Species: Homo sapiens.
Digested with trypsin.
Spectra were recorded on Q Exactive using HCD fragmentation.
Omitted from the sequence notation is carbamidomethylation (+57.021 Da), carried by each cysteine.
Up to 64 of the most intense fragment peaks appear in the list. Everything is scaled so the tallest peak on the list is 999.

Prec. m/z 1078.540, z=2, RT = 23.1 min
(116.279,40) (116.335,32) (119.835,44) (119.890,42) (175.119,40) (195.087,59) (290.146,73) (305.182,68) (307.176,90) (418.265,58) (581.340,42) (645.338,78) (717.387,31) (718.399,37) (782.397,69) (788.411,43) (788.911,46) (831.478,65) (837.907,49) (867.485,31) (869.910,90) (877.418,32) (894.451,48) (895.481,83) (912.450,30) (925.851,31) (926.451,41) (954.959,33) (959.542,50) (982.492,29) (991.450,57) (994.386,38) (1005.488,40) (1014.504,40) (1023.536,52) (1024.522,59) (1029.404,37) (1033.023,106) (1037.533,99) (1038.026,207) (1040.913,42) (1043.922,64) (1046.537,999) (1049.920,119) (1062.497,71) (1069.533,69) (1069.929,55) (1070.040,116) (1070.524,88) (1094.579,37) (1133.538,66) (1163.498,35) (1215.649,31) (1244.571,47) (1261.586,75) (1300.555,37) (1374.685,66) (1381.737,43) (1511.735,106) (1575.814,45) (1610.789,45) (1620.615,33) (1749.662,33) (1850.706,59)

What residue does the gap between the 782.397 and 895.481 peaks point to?
The gap comes to 113.084. The residue that fits is leucine or isoleucine (L/I), residue mass 113.084.

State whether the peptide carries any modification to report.
Yes, as follows: oxidation on M1.

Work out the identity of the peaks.
305.18,y3
418.27,y4
581.34,b5-CH4SO
645.34,b5
717.39,y7
718.40,b6-CH4SO
782.40,b6
831.48,b7-CH4SO
867.49,a7
869.91,b15++
877.42,y8
895.48,b7
926.45,b16++
954.96,b17++
959.54,b8-CH4SO
1023.54,b8
1046.54,parent-CH4SO++
1062.50,y10
1069.53,parent-H2O++
1070.04,parent-H2O++ isotope
1094.58,b9
1133.54,y11
1244.57,y12-NH3
1261.59,y12
1374.69,y13
1511.74,y14

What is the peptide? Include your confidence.
M[+15.9949]REIVHIQAGQCGNQIGTK (confidence 99%)

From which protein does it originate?
Tubulin beta-6 chain (TUBB6, Q9BUF5), residues 1 to 19.